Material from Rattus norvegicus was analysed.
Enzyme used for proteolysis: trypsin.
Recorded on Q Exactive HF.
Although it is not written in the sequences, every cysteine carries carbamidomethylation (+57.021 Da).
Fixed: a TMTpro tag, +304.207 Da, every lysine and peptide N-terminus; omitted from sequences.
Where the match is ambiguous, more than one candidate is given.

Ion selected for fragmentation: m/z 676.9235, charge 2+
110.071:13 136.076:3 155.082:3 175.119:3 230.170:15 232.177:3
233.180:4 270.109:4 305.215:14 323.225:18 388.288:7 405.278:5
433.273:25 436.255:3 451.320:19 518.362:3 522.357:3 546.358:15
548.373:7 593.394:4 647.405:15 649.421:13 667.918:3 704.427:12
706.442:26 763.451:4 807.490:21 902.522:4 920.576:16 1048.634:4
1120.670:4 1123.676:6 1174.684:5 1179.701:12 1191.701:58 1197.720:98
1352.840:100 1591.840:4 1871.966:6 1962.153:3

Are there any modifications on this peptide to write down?
No reportable modification.

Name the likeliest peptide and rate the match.
QLTGPTK
Certainty: 99%

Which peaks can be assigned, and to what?
305.22: intact tag | 405.28: a1 | 433.27: b1 | 451.32: y1 | 518.36: a2 | 546.36: b2 | 647.41: b3 | 649.42: y3 | 667.92: prec-18^2 | 704.43: b4 | 706.44: y4 | 807.49: y5 | 902.52: b6 | 920.58: y6 | 1352.84: prec

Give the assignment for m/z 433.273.
The ion b1 gives the peak at m/z 433.273; it corresponds to the first residue (Q), charge 1+.

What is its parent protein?
Multiple C2 and transmembrane domain-containing protein 1 (Mctp1, D4ABL6), residues 675 to 681.